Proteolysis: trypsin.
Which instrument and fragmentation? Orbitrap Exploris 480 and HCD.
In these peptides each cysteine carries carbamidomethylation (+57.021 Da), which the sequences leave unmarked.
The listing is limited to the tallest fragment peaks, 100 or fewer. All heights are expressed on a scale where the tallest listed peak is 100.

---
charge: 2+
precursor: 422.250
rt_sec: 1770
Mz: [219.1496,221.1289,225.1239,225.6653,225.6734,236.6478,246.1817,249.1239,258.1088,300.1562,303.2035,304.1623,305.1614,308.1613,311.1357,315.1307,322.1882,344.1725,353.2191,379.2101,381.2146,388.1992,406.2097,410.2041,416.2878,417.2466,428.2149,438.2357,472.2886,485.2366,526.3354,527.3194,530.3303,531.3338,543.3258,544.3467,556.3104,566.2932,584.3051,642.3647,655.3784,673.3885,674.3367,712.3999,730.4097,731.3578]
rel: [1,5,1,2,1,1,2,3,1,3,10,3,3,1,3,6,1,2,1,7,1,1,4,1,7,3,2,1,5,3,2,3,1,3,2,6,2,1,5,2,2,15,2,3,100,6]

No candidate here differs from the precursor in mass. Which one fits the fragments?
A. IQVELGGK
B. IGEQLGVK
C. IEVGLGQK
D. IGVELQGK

IGEQLGVK, option B.

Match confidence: 99%
Fragment annotation:
246.1817 → y(2)
258.1088 → int EQ
300.1562 → b(3)
303.2035 → y(3)
315.1307 → int GEQ
410.2041 → b(4)-H2O
416.2878 → y(4)
428.2149 → b(4)
527.3194 → y(5)-NH3
544.3467 → y(5)
655.3784 → y(6)-H2O
673.3885 → y(6)
712.3999 → y(7)-H2O
730.4097 → y(7)